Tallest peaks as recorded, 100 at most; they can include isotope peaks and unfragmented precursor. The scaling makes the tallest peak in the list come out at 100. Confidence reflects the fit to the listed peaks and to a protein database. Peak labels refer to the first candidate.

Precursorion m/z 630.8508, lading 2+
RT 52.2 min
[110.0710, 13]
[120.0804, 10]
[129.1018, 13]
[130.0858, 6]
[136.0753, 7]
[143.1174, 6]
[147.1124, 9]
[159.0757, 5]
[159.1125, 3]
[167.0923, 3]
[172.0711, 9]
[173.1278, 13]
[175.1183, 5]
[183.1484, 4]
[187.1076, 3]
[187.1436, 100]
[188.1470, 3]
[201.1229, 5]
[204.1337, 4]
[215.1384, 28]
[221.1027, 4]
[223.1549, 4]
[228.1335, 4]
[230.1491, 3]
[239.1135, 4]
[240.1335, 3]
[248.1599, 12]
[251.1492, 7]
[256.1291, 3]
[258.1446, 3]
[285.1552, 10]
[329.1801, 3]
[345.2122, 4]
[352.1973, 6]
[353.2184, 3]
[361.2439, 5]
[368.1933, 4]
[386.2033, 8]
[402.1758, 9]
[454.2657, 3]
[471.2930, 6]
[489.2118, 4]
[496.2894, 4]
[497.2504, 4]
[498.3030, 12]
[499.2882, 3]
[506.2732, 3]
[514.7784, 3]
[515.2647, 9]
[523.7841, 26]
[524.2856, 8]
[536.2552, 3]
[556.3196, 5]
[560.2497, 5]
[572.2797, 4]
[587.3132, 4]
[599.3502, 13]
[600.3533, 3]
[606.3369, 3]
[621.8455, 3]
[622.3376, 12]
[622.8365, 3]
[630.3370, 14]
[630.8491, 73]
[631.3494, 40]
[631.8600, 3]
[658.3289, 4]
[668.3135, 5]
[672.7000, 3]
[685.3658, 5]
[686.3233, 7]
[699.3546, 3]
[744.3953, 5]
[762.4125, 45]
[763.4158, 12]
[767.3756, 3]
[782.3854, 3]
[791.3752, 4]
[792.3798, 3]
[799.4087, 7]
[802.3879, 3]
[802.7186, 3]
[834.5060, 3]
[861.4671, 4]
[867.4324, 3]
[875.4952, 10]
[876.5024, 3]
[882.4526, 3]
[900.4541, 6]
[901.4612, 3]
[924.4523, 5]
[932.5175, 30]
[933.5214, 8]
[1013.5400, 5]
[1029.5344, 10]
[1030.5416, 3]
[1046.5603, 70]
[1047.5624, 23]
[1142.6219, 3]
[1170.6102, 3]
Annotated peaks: 147.1124: y1, 248.1599: y2, 361.2439: y3, 498.3030: y4, 599.3502: y5, 762.4125: y6, 875.4952: y7, 932.5175: y8, 1046.5603: y9, 523.7841: y9++, 215.1384: b2, 329.1801: b3, 386.2033: b4, 499.2882: b5, 900.4541: b8, 1013.5400: b9, 129.1018: y1-H2O, 130.0858: y1-NH3, 230.1491: y2-H2O, 744.3953: y6-H2O, 1029.5344: y9-NH3, 514.7784: y9-H2O++, 1142.6219: y10-NH3, 368.1933: b4-H2O, 882.4526: b8-H2O, 187.1436: a2, 471.2930: a5, 621.8455: precursor-H2O++, 622.3376: precursor-NH3++, 630.8491: precursor++, 172.0711: NG internal, 221.1027: TH-H2O internal, 223.1549: HI-CO internal, 228.1335: LN internal, 239.1135: TH internal, 251.1492: HI internal, 285.1552: LNG internal, 352.1973: THI internal, 402.1758: YTH internal, 110.0710: imm H, 136.0753: imm Y, 188.1470: a2 iso1, 524.2856: y9++ iso1, 600.3533: y5 iso1, 622.8365: precursor-NH3++ iso1, 631.3494: precursor++ iso1, 763.4158: y6 iso1, 876.5024: y7 iso1, 901.4612: b8 iso1, 933.5214: y8 iso1, 1030.5416: y9-NH3 iso1, 1047.5624: y9 iso1
Interpretation: TLNGIYTHITK [99%]
Molecular formula: C57H93N15O17
Error: -0.3 ppm
Intensity explained: 77%
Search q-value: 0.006
Protein: Forkhead box protein K2 (FOXK2, Q01167)
Cleavage: one end was not made by the enzyme

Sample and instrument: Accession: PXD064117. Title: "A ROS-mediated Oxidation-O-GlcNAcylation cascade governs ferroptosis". Organism of origin: Homo sapiens. Recorded for this sample: material: immunoprecipitated FOXK2 protein; extract: FOXK2 immunoprecipitation, S-Trap digest. Proteolysis was carried out with trypsin. Run on Orbitrap Fusion Lumos, fragmented with HCD.